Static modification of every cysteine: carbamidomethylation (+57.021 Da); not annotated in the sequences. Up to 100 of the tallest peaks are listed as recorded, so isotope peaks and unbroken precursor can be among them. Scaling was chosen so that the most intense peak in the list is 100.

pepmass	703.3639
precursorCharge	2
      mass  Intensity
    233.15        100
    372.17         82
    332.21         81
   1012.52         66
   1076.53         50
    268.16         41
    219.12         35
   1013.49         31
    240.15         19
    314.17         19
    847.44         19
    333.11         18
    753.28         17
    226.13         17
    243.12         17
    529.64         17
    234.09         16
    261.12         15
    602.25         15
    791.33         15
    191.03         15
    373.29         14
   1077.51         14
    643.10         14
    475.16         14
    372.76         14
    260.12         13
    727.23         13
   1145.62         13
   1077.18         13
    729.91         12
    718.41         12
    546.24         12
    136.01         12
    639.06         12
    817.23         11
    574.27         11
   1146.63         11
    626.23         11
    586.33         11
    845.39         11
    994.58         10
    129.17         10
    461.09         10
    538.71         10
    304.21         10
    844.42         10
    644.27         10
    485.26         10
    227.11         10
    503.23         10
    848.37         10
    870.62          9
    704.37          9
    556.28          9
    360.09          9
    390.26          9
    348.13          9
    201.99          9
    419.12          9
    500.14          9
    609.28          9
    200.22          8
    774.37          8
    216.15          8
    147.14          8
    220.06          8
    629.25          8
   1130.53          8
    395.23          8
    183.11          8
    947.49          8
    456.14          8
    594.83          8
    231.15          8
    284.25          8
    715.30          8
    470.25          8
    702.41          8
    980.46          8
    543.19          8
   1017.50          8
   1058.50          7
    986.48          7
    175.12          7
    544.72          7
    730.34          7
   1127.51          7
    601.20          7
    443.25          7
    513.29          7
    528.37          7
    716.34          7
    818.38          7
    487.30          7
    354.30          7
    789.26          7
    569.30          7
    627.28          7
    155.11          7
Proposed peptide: FIEATEETLPQK (secure, 99%)
PTMs: none; Explained intensity: 24%; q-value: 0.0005; Source protein: Pentapeptide repeat (Tery_0271, Q119S0); Position in protein: 734-745; Precursor neutral mass: 1404.713 Da; Residues whose order the peaks leave open: F1-I2, P10-Q11
Marked peaks: y1 = 147.14 | y3 = 372.17 | y4 = 485.26 | y5 = 586.33 | y6 = 715.30 | y7 = 844.42 | y10 = 1145.62 | b2 = 261.12 | b3 = 390.26 | b4 = 461.09 | y1-H2O = 129.17 | y3-H2O = 354.30 | y5-NH3 = 569.30 | y10-H2O = 1127.51 | b2-H2O = 243.12 | b4-H2O = 443.25 | a2 = 233.15 | y10 M+1 = 1146.63

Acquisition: Species of origin: Trichodesmium erythraeum IMS101. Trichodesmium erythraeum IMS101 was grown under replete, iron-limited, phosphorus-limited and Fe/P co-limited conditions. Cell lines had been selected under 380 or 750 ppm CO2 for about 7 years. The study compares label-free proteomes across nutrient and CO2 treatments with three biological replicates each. Recorded for this sample: strain: IMS101. Proteolysis was carried out with trypsin. These spectra were measured on Orbitrap Fusion. Low-resolution MS/MS; allow 0.5 m/z on fragment masses.